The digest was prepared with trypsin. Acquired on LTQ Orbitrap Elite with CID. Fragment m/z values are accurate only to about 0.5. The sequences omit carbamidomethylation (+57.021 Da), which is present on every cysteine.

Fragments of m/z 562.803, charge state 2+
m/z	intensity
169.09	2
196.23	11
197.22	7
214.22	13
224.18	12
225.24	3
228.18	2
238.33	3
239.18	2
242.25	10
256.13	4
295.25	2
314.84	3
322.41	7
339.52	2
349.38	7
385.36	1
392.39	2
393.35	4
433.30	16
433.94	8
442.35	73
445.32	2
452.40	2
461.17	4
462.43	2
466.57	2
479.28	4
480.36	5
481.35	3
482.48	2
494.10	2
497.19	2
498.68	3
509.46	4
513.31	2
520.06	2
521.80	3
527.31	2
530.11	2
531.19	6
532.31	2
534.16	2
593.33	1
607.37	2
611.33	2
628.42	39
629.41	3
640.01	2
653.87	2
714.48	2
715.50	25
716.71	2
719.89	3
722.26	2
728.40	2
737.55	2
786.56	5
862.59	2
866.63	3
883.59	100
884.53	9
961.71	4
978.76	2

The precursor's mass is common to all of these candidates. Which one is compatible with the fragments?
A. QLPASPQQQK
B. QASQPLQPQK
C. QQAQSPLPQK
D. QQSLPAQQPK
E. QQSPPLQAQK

A, QLPASPQQQK.

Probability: 99%
Peak identities: 883.59 (y8) | 442.35 (y8++) | 628.42 (y5) | 715.50 (y6) | 433.30 (y8-H2O++) | 214.22 (a2) | 224.18 (b2-H2O) | 242.25 (b2) | 884.53 (y8 13C) | 322.41 (b3-NH3) | 480.36 (b5-NH3) | 786.56 (y7) | 961.71 (b9-NH3) | 393.35 (b4-NH3) | 479.28 (b5-H2O) | 629.41 (y5 13C) | 866.63 (y8-NH3) | 314.84 (y5++) | 392.39 (b4-H2O)